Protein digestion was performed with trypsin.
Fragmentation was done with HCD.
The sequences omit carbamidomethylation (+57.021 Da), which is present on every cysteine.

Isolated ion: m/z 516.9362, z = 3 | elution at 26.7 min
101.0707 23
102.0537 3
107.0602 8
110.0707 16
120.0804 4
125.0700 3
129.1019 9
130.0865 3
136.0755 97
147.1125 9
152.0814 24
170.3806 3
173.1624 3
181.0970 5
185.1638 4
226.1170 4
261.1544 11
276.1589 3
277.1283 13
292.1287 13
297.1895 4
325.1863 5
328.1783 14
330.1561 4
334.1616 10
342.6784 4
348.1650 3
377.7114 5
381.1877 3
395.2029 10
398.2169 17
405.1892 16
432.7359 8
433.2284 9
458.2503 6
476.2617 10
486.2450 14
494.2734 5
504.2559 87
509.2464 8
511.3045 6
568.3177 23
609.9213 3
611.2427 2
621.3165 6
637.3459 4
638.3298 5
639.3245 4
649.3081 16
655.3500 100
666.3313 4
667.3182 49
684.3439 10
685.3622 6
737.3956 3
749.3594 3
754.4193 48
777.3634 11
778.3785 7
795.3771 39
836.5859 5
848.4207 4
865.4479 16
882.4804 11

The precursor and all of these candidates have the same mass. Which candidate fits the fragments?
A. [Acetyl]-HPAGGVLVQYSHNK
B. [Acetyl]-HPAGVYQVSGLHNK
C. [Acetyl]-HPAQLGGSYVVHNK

Option: B; peptide: [Acetyl]-HPAGVYQVSGLHNK.

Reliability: 99%
Interpreted peaks: y6 at 655.3500; imm Y at 136.0755; b5 at 504.2559; b6 at 667.3182; y7 at 754.4193; b7 at 795.3771; a1 at 152.0814; y5 at 568.3177; imm Q at 101.0707; y3 at 398.2169; imm H at 110.0707; b4 at 405.1892; b6-H2O at 649.3081; y8-NH3 at 865.4479; y6^2 at 328.1783; b5-H2O at 486.2450; b2 at 277.1283; int. YQ at 292.1287; y2 at 261.1544; b7-H2O at 777.3634; y8 at 882.4804; int. SGLH at 395.2029; a5 at 476.2617; b6^2 at 334.1616; y8-NH3^2 at 433.2284; y1-H2O at 129.1019; y1 at 147.1125; y8-H2O^2 at 432.7359; y13^2 at 685.3622; y4-NH3 at 494.2734; y7^2 at 377.7114; y6-NH3 at 638.3298; int. PAGV at 325.1863; int. PAG at 226.1170; b3-H2O at 330.1561; a6 at 639.3245; y6-H2O at 637.3459; y7-NH3 at 737.3956; y1-NH3 at 130.0865; b3 at 348.1650; y3-NH3 at 381.1877